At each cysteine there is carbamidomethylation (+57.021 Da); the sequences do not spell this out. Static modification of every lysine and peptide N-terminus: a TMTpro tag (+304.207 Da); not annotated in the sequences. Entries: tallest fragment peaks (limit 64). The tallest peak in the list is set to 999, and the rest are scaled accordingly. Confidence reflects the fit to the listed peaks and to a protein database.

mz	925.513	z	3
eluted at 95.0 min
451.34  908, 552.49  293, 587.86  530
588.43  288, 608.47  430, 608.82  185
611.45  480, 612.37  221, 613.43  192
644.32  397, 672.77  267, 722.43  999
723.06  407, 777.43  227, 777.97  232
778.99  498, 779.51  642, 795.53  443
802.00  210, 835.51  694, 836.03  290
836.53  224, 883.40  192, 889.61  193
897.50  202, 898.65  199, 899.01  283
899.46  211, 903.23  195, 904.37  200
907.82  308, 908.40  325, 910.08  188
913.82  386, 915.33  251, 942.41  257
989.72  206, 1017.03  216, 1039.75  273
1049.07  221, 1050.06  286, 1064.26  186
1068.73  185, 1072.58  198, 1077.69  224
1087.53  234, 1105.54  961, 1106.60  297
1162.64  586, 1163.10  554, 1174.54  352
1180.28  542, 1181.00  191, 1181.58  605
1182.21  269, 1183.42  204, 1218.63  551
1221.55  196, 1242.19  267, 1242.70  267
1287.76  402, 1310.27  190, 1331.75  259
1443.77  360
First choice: VANAESLNAIGVLIYM[+15.9949]DQTK (confidence 99%)
Modified residues: oxidation on M16; Formula: C110[13C]14H206N26[15N]4O38S; Calculated monoisotopic mass: 2773.5181 Da; Explained intensity: 42%; Bonds covered: 9 of 19; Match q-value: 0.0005; From protein: Transferrin receptor protein 1 (TFRC, P02786); Residues: 268-287; Taxon: Homo sapiens
Ion assignments: 451.34 = y1, 552.49 = y2 or b8²⁺, 644.32 = b10²⁺, 672.77 = b11²⁺, 722.43 = b12²⁺, 777.43 = y4-H2O, 778.99 = b13²⁺, 795.53 = y4, 835.51 = b14²⁺, 942.41 = y5, 1049.07 = y16-H2O²⁺, 1087.53 = y6-H2O, 1105.54 = y6, 1106.60 = y6+i, 1162.64 = b19²⁺, 1174.54 = b9, 1218.63 = y7, 1287.76 = b10, 1331.75 = y8, 1443.77 = b12

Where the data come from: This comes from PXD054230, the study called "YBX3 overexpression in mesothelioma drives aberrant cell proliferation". The sample analysed here came from Homo sapiens. Conditions of this sample: material: cultured cells; mixed conditions: mesothelioma patient-derived cell lines 7T, 8T, 13T and healthy primary control cells. Proteins were subjected to digestion with trypsin. The measurements used Orbitrap Fusion Lumos as the mass spectrometer and CID for fragmentation. Fragments were measured at unit resolution, so match them within 0.5 m/z.